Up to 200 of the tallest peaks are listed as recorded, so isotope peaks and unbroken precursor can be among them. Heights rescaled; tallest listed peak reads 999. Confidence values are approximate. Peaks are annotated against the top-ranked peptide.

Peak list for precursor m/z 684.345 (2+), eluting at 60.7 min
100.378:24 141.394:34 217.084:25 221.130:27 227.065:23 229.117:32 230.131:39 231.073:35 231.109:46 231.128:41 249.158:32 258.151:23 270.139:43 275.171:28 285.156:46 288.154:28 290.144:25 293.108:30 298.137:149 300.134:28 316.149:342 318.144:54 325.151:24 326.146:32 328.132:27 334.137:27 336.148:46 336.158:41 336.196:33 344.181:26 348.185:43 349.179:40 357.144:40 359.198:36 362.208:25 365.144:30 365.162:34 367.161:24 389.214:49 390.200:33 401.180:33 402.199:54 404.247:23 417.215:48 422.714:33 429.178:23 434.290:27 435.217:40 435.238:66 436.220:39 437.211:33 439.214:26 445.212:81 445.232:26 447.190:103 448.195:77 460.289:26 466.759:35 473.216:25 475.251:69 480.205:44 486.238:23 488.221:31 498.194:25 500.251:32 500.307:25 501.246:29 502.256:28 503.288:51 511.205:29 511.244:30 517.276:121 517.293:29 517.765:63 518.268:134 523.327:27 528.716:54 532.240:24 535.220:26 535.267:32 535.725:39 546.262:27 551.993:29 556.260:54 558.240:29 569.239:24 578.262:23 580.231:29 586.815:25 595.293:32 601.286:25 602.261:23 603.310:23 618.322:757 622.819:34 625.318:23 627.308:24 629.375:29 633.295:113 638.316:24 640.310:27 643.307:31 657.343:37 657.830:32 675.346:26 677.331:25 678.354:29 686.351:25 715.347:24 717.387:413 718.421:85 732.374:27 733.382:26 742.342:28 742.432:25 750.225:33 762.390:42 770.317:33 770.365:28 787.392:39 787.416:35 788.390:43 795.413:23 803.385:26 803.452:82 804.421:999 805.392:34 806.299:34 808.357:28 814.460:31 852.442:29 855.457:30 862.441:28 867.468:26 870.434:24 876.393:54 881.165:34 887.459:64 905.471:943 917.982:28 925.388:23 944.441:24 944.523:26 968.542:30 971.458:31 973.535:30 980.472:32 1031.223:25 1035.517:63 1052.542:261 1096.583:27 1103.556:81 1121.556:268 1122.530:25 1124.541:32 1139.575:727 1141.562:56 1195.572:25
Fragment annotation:
* 217.084 = int ES
* 229.117 = b2
* 288.154 = a3
* 290.144 = y2
* 298.137 = b3-H2O
* 316.149 = b3
* 318.144 = int SFT-H2O
* 336.158 = int SFT
* 359.198 = y6(2+)
* 402.199 = int SVTN
* 445.212 = b4-H2O
* 500.251 = y4-NH3
* 517.276 = y4
* 517.765 = y9-H2O(2+)
* 518.268 = y9-NH3(2+)
* 546.262 = b5-H2O
* 601.286 = y5-NH3
* 618.322 = y5
* 633.295 = b6-H2O
* 675.346 = precursor-H2O(2+)
* 717.387 = y6
* 787.392 = y7-NH3
* 804.421 = y7
* 887.459 = y8-H2O
* 905.471 = y8
* 1035.517 = y9-NH3
* 1052.542 = y9
* 1121.556 = y10-H2O
* 1122.530 = y10-NH3
* 1139.575 = y10
Plausible peptides:
- VESFTSVTNIDR (very high)
Modifications: none | Calculated monoisotopic mass: 1366.6729 Da | Intensity explained: 58% | Bonds covered: 8 of 11 | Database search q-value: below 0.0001 | Protein match: Probable NAD-specific glutamate dehydrogenase (gdh2, Q9USN5) | Protein positions: 226-237 | Measured neutral mass: 1366.675 Da | Stretches of unproven order: V1-E2, N9-I10, D11-R12

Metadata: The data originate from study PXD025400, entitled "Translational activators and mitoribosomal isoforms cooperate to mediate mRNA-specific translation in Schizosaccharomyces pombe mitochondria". The sample originates from Schizosaccharomyces pombe 927. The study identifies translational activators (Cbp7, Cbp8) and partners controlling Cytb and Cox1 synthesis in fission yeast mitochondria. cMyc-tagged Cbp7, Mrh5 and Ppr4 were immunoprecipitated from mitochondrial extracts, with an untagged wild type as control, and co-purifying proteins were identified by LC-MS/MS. Conditions of this sample: material: mitochondria; extract: anti-cMyc immunoprecipitate. The digest was prepared with trypsin. For these measurements the instrument was timsTOF Pro.